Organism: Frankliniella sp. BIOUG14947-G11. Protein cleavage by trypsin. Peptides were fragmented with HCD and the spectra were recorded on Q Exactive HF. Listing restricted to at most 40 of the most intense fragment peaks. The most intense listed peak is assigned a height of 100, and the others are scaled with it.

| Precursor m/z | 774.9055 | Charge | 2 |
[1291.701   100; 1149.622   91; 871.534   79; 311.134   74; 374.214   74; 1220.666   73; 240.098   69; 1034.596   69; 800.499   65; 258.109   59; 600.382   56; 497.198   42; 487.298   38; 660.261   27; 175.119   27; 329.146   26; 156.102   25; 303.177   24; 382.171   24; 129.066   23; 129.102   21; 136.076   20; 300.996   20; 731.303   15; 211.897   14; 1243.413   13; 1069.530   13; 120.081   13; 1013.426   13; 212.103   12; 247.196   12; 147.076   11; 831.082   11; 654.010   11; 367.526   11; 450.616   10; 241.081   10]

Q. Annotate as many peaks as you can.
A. y1 +R 175.119 | y2 +Q 303.177 | y3 +A 374.214 | y4 +L 487.298 | y5 +L 600.382 | y6 +K[+72.0211] 800.499 | y7 +A 871.534 | y8 +Y 1034.596 | y9 +D 1149.622 | y10 +A 1220.666 | y11 +A 1291.701 | b2 +EQ 258.109 | b3 +A 329.146 | b2-H2O 240.098 | b2-NH3 241.081 | b3-H2O 311.134 | b4-H2O 382.171 | b5-H2O 497.198 | b6-H2O 660.261 | b7-H2O 731.303 | immonium Y 136.076

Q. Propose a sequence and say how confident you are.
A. EQAADYAK[+72.0211]LLAQR
Probability correct: 0.90
Competing matches: nothing close

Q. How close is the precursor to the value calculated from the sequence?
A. Against the calculated m/z of 774.9045, the error is +1.3 ppm.

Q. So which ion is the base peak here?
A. You are looking at y11 at m/z 1291.701, which corresponds to the last 11 residues (AADYAKLLAQR), charge 1+.

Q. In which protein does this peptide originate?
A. 40S ribosomal protein S6 (LOC113210896, A0A6J1SZV4, Frankliniella occidentalis), residues 205 to 217 (shared; other genes: 1).